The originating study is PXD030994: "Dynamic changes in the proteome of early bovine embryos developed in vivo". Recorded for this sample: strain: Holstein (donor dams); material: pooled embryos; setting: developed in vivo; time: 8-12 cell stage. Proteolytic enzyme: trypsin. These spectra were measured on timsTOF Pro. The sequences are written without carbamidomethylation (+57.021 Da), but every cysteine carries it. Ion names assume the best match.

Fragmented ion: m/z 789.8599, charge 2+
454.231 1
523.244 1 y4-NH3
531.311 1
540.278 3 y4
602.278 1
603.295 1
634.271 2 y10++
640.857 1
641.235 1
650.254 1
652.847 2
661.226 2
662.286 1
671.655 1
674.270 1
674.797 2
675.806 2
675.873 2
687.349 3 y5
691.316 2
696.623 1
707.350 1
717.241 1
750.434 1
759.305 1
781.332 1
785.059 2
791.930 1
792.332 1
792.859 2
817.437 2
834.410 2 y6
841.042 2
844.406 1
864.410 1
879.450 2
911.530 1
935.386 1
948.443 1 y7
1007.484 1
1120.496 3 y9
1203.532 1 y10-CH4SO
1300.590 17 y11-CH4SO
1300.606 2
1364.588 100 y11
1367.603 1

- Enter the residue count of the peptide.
  Residue count: 13.

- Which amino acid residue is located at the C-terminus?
  Residue: arginine (R).

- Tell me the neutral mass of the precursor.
  1577.705 Da, which is the difference m/z − 1.00728 multiplied by 2.

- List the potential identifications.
  - TIPM[+15.9949]DGNFFTYTR | 0.99

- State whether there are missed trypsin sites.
  No.

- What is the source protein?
  Aldehyde dehydrogenase 1A1 (ALDH1A1, P48644), residues 144 to 156.

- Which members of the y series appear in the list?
  y4, y5, y6, y7, y9, y10 and y11.